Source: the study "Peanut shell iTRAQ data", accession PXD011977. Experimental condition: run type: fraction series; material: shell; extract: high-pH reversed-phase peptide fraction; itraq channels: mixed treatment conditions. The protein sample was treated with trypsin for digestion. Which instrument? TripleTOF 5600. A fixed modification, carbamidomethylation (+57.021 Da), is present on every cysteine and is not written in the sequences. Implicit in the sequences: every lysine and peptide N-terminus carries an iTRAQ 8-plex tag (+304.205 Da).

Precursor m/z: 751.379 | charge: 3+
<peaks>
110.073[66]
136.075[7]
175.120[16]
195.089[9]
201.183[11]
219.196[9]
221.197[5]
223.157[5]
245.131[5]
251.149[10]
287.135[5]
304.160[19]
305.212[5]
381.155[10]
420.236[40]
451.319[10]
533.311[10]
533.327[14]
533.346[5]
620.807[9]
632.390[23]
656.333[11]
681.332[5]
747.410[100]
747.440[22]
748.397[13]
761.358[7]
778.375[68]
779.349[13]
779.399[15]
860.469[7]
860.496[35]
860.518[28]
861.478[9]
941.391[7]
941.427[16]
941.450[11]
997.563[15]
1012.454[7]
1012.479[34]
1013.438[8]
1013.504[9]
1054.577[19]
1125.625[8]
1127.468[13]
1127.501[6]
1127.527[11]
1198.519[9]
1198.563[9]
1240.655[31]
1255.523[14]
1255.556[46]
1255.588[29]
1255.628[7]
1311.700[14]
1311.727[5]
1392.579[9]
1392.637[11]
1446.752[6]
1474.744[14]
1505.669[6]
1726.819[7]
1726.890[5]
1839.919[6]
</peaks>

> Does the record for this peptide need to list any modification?
None to report.

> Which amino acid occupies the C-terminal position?
The residue is arginine (R).

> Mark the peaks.
b(4) = 747.410, y(6) = 778.375, H immonium = 110.073, y(11) = 1255.556, b(1) = 420.236, b(5) = 860.496, y(8) = 1012.479, b(9) = 1240.655, b(3) = 632.390, b(7) = 1054.577, y(2) = 304.160, y(1) = 175.120, y(7) = 941.427, b(6) = 997.563, b(11) = 1474.744, b(2) = 533.327, b(10) = 1311.700, y(12) = 1392.637, internal LH = 251.149, internal HGAD = 381.155, internal HG = 195.089, y(10) = 1198.519, b(8) = 1125.625, y(6)-NH3 = 761.358, Y immonium = 136.075, y(9) = 1127.501, a(11) = 1446.752, y(5) = 681.332, y(2)-NH3 = 287.135, internal LH-CO = 223.157, whole tag = 305.212

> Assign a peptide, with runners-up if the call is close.
DLVDLHGADAYPFTEER (confidence 0.99)